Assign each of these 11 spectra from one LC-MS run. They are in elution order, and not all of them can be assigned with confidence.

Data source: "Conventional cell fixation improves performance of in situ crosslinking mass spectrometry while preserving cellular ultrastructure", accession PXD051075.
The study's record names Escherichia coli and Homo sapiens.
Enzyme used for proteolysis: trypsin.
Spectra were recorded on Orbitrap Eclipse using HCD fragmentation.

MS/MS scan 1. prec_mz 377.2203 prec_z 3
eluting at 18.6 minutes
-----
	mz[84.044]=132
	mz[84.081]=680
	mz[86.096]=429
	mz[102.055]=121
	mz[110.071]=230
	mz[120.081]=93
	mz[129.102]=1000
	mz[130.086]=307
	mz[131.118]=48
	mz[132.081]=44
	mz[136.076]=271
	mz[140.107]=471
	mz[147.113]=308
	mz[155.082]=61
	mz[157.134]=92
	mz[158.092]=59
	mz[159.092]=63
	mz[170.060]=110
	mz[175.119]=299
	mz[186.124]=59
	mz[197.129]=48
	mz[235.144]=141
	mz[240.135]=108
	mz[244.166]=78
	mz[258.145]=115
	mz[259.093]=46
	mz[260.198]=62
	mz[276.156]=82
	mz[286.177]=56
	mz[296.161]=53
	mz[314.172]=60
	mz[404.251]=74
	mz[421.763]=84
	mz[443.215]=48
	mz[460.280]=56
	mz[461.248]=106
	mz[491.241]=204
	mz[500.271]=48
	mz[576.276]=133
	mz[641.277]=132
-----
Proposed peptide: IKEEAVK(prop)EK - fairly confident
Ion assignments: 84.044 is immonium E-18 | 84.081 is immonium K-17 | 86.096 is immonium L/I | 102.055 is immonium E | 129.102 is y1-18 | 130.086 is y1-17 | 147.113 is y1 | 258.145 is y2-18 | 276.156 is y2 | 460.280 is y3 | 500.271 is b4

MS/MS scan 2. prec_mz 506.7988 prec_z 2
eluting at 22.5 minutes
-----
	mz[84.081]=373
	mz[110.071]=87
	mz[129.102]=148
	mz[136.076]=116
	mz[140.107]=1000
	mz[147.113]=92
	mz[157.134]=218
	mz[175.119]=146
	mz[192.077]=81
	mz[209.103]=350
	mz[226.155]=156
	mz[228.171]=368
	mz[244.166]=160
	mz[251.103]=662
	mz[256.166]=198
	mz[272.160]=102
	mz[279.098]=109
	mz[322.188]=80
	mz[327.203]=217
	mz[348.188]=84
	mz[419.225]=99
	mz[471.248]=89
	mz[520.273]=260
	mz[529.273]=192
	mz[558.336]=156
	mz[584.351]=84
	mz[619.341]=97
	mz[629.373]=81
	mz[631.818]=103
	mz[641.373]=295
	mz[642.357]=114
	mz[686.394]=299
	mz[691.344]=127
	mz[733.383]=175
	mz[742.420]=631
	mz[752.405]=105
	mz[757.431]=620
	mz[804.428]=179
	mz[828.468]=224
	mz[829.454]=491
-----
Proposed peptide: K(prop)AAGAGAAK(prop)R - fairly confident
Ion assignments: 157.134 is a1 | 175.119 is y1 | 228.171 is a2 | 256.166 is b2 | 327.203 is b3 | 558.336 is y5 | 629.373 is y6 | 686.394 is y7 | 757.431 is y8 | 828.468 is y9

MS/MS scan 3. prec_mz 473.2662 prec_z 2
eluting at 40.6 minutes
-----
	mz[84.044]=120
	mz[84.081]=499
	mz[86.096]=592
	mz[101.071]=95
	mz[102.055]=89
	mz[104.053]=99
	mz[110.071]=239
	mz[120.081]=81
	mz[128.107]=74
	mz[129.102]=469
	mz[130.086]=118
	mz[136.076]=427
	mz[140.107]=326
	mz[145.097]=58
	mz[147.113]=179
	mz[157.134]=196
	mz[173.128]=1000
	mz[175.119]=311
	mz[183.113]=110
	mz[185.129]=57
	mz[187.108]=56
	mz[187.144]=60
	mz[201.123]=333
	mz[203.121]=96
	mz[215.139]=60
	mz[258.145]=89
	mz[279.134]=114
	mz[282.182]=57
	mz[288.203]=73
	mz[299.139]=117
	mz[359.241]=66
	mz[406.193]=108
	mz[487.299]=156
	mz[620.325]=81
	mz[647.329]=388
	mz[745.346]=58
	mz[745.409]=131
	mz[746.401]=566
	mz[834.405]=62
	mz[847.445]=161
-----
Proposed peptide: TVDIEGK(prop)K - doubtful
Ion assignments: 84.044 is immonium E-18 | 84.081 is immonium K-17 | 86.096 is immonium L/I | 102.055 is immonium E | 129.102 is y1-18 | 130.086 is y1-17 | 147.113 is y1 | 173.128 is a2 | 183.113 is b2-18 | 201.123 is b2 | 745.409 is y6

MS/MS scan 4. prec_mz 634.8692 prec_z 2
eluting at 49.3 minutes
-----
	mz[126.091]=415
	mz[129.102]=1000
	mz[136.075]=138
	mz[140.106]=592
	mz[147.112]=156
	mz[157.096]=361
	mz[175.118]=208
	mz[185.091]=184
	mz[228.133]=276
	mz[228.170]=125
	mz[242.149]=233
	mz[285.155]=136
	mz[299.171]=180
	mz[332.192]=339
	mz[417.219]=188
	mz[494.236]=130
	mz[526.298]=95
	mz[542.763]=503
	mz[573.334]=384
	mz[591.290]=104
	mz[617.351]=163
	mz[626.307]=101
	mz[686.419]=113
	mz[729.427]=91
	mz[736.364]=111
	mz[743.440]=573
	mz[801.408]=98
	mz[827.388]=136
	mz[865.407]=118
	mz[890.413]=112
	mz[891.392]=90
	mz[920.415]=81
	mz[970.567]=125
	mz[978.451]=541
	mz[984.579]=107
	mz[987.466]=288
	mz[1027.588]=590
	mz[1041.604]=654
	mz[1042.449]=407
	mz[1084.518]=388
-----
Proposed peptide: NIAQNLALLGNK - doubtful; else QINRK(prop)TPVEK - doubtful
The fragments do not clearly separate these candidates.
Ion assignments for the first candidate: 129.102 is y1-18 | 147.112 is y1 | 228.133 is b2 | 299.171 is b3 | 970.567 is y9 | 1041.604 is y10

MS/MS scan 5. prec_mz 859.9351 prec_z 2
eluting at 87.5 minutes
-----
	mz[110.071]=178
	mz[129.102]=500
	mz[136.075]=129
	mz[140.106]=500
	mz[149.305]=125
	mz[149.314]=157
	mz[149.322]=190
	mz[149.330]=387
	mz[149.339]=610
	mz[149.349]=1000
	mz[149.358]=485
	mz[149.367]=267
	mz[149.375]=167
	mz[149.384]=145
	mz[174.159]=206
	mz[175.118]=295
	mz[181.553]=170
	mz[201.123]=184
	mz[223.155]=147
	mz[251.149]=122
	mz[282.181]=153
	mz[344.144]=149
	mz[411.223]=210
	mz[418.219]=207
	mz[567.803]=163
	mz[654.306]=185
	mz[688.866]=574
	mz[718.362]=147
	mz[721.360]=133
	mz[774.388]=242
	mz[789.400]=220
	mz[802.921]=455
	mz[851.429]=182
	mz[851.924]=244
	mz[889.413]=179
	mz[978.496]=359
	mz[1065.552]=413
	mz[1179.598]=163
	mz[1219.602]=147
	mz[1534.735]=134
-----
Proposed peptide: K(prop)PEENPASK(prop)FSSASK - doubtful
Ion assignments: 129.102 is y1-18 | 282.181 is b2 | 411.223 is b3 | 654.306 is b5 | 1065.552 is y10 | 1179.598 is y11 | 1534.735 is y14

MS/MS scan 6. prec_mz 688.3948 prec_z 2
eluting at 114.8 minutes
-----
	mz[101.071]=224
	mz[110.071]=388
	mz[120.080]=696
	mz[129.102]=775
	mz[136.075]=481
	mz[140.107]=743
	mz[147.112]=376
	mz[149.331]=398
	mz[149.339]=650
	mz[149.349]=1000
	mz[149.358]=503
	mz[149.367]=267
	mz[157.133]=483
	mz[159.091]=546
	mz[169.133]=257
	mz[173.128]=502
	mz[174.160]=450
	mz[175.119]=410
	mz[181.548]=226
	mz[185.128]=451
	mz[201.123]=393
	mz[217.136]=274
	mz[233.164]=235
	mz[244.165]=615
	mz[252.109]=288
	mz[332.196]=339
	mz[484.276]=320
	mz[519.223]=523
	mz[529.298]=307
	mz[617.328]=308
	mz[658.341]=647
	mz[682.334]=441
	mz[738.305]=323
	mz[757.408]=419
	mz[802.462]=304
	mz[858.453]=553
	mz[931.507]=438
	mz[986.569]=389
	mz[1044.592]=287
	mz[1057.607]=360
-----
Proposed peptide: ALFLETEQLK(prop)K - fairly confident
Ion assignments: 101.071 is immonium Q | 120.080 is immonium F | 129.102 is y1-18 | 147.112 is y1 | 157.133 is a2 | 185.128 is b2 | 332.196 is b3 | 802.462 is y6 | 931.507 is y7 | 1044.592 is y8

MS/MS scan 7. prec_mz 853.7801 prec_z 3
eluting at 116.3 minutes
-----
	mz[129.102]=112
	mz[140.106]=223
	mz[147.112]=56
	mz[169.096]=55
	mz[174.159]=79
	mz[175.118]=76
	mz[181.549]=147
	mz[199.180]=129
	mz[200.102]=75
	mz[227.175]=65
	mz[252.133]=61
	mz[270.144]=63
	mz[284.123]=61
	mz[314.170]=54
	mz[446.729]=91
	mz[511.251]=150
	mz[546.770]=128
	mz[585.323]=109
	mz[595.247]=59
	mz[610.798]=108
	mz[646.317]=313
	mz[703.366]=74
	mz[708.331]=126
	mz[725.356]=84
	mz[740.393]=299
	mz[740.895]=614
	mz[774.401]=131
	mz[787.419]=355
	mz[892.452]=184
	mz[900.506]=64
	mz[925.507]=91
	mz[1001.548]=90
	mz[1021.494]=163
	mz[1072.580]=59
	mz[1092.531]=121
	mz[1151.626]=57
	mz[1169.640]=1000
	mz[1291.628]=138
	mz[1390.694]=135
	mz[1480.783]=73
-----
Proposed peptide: AHEEQLK(prop)EAQAVPATLPELEATK - fairly confident
Ion assignments: 129.102 is y1-18 | 147.112 is y1 | 169.096 is int(PA) | 200.102 is int(AQ) | 252.133 is int(PAT-18) | 270.144 is int(PAT) | 314.170 is int(K(prop)E) | 446.729 is b7^2+ | 511.251 is b8^2+ | 546.770 is b9^2+ | 585.323 is y11^2+ | 595.247 is b5 | 610.798 is b10^2+ | 646.317 is b11^2+ | 708.331 is b6 | 787.419 is y7 | 892.452 is b7 | 900.506 is y8 | 1001.548 is y9 | 1021.494 is b8 | 1072.580 is y10 | 1092.531 is b9 | 1151.626 is y11-18 | 1169.640 is y11 | 1291.628 is b11 | 1390.694 is b12

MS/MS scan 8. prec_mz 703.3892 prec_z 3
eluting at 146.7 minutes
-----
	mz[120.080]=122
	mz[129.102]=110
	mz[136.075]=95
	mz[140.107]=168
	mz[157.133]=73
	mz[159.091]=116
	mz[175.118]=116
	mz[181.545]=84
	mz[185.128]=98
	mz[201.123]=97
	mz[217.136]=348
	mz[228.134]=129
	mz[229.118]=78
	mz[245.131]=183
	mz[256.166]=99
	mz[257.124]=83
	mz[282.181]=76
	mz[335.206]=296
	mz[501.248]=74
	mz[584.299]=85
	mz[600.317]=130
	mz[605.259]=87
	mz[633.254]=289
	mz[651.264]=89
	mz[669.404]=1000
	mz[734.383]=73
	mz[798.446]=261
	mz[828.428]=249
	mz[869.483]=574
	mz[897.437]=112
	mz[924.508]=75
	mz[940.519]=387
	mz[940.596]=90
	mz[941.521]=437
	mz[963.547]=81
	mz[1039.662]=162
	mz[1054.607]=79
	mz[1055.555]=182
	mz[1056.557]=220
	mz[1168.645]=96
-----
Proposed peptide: MIAGQVLDINLAAEPK(prop)VNR - fairly confident
Ion assignments: 157.133 is int(IA-28) | 175.118 is y1 | 185.128 is int(IA) | 201.123 is int(LD-28) | 217.136 is a2 | 228.134 is int(QV) | 229.118 is int(LD) | 245.131 is b2 | 256.166 is int(LAA) | 257.124 is int(AGQ) | 282.181 is int(PK(prop)) | 335.206 is y5^2+ | 501.248 is b5 | 600.317 is b6 | 669.404 is y5 | 798.446 is y6 | 828.428 is b8 | 869.483 is y7 | 940.519 is y8 | 941.521 is y8 isotope | 1055.555 is b10 | 1056.557 is b10 isotope | 1168.645 is b11

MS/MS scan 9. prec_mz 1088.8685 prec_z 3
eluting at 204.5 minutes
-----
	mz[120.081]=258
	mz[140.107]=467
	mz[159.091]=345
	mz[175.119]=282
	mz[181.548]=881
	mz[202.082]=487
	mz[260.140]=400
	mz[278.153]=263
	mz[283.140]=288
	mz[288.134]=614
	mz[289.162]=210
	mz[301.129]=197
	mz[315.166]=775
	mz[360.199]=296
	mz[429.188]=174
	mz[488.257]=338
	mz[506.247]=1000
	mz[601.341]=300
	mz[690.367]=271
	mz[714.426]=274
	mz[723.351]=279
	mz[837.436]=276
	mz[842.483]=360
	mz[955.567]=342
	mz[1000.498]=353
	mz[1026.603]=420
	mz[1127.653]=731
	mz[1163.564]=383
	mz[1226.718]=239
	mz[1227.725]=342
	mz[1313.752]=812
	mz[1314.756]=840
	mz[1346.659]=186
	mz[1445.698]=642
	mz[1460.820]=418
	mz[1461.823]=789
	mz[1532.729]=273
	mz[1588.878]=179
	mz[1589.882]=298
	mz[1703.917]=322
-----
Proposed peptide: SNLLTQDN(deam)GILTFSNLSPGQYYFK(prop)PMMK - doubtful; else SNLLTQDNGILTFSN(deam)LSPGQYYFK(prop)PMMK - doubtful
Ion assignments for the first candidate: 120.081 is immonium F | 202.082 is b2 | 278.153 is y2 | 283.140 is int(PGQ) | 315.166 is b3 | 506.247 is y4 | 690.367 is y5 | 723.351 is y11^2+ | 837.436 is y6 | 1000.498 is y7 | 1163.564 is y8 | 1445.698 is y11 | 1532.729 is y12

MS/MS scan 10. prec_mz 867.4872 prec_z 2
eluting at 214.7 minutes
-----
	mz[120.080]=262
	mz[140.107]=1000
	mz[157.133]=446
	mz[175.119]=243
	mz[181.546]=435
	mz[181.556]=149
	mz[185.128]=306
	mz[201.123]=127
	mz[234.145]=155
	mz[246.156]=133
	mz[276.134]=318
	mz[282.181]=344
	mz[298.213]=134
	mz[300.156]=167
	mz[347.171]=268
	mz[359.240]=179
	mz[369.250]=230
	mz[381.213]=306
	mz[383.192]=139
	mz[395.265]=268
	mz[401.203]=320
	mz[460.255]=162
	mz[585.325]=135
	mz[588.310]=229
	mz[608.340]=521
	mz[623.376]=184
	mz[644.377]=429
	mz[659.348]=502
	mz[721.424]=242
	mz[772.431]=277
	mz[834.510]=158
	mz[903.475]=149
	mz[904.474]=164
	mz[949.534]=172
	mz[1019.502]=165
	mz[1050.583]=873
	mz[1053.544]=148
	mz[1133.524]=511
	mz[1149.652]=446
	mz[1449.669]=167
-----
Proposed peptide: ALTDK(prop)VTDLLGGLFSK - fairly confident
Ion assignments: 120.080 is immonium F | 157.133 is a2 | 185.128 is b2 | 234.145 is y2 | 381.213 is y3 | 383.192 is b4-18 | 401.203 is b4 | 585.325 is b5 | 608.340 is y6 | 721.424 is y7 | 834.510 is y8 | 949.534 is y9 | 1050.583 is y10 | 1149.652 is y11

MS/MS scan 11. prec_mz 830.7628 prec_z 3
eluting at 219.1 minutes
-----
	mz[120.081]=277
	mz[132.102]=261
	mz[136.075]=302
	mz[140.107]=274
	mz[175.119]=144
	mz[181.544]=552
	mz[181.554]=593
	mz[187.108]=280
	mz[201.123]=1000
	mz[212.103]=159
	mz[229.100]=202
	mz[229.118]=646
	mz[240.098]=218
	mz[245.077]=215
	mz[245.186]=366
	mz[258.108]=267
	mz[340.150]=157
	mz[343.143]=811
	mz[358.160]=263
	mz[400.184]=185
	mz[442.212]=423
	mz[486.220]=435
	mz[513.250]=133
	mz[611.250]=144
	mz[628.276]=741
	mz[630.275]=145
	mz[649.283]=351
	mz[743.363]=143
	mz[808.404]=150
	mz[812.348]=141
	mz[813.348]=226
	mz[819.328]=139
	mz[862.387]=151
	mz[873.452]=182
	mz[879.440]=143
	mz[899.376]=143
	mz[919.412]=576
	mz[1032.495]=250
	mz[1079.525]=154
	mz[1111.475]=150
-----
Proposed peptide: DVTEALILQLFSQIGPC(cam)KNC(cam)K(prop) - tentative
Ion assignments: 120.081 is immonium F | 187.108 is a2 | 862.387 is y6 | 919.412 is y7 | 1032.495 is y8